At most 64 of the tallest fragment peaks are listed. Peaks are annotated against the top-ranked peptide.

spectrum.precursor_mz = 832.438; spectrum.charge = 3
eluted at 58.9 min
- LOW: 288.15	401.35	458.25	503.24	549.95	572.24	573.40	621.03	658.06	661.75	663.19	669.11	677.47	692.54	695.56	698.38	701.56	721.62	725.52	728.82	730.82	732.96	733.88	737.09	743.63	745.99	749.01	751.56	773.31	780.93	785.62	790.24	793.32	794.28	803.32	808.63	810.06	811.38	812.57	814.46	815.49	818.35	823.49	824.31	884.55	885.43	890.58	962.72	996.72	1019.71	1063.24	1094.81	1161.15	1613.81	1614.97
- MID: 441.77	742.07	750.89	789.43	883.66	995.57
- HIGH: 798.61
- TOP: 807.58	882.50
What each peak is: 458.25 -> y(4); 572.24 -> y(5) +N; 785.62 -> y(8) +GGV; 882.50 -> y(9) +P; 441.77 -> y(9)^2; 995.57 -> y(10) +I; 1094.81 -> y(11) +V; 701.56 -> b(13)^2; 750.89 -> b(14)^2 +V; 1613.81 -> b(15) +I; 807.58 -> b(15)^2; 962.72 -> b(19)^2; 1019.71 -> b(20)^2 +N; 1063.24 -> b(21)^2 +S; 1161.15 -> b(23)^2 +PV; 742.07 -> b(14)-H2O^2; 798.61 -> b(15)-H2O^2; 883.66 -> y(9) isotope; 996.72 -> y(10) isotope; 1614.97 -> b(15) isotope
Proposed peptide: TVHSAELFSTAQEVIPGGVNSPVR
How sure: probable, 90%
PTMs: none | Monoisotopic mass: 2494.2816 Da | Matched intensity: 67% | From protein: Glutamate-1-semialdehyde 2,1-aminomutase (hemL, A0A1E7YK46) | Residues: 4-27 | Organism: Acidithiobacillus caldus | Precursor neutral mass: 2494.292 Da | Order not fixed by the main ion series: T1-E13, G17-V19, P22-V23

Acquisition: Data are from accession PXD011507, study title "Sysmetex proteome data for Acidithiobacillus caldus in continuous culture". Taxonomy: Acidithiobacillus caldus. Sample conditions: strain: DSM 8584; genome: GCF_000175575.2; setting: axenic continuous culture, 38 °C; medium: Mackintosh basal salt medium with 5 mM potassium tetrathionate, pH 2.0. Proteolysis: trypsin. Tandem mass spectra were obtained on LTQ Orbitrap Elite by means of CID fragmentation. Fragment masses are of low resolution, good to about 0.5 m/z.